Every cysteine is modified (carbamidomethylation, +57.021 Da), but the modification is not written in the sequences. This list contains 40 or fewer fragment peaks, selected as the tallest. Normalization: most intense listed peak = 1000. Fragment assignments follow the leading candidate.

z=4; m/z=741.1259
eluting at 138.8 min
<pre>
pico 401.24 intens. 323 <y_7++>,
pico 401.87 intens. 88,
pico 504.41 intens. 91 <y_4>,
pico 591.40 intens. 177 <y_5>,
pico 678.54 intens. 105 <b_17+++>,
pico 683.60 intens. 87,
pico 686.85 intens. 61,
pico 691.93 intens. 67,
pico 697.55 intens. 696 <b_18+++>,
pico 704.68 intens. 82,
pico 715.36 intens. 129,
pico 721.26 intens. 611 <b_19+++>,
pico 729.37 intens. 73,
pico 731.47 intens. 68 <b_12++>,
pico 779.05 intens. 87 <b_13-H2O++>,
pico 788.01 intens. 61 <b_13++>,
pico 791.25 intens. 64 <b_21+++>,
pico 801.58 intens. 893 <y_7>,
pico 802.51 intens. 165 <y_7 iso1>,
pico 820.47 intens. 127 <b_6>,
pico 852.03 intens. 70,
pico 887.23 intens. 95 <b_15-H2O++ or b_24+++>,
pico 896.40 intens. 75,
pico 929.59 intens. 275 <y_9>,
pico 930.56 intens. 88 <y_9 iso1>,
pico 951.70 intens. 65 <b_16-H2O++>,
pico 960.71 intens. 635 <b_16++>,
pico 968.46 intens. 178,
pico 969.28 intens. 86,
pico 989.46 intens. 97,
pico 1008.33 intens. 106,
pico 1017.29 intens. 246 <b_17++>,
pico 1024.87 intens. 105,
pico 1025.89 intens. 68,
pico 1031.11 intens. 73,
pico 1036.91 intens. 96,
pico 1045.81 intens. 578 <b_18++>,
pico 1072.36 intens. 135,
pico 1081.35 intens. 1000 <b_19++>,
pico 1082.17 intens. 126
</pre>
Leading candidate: EYENRKDDIVQAITDELGAPLSLSER [near certain, 99%]
Mods: none
Elemental formula: C126H205N35O47
Precursor mass error: +0.6 ppm
From protein: Putative aldehyde dehydrogenase (SAV2122, Q99SD6)
Protein positions: 76-101
Neutral mass: 2960.474 Da

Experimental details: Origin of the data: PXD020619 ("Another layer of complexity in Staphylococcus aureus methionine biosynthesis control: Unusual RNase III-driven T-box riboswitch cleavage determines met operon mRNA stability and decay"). The origin of the sample is Staphylococcus aureus subsp. aureus str. Newman. Proteins were proteolysed with trypsin. Fragmentation | CID. Fragment tolerance: 0.5 m/z.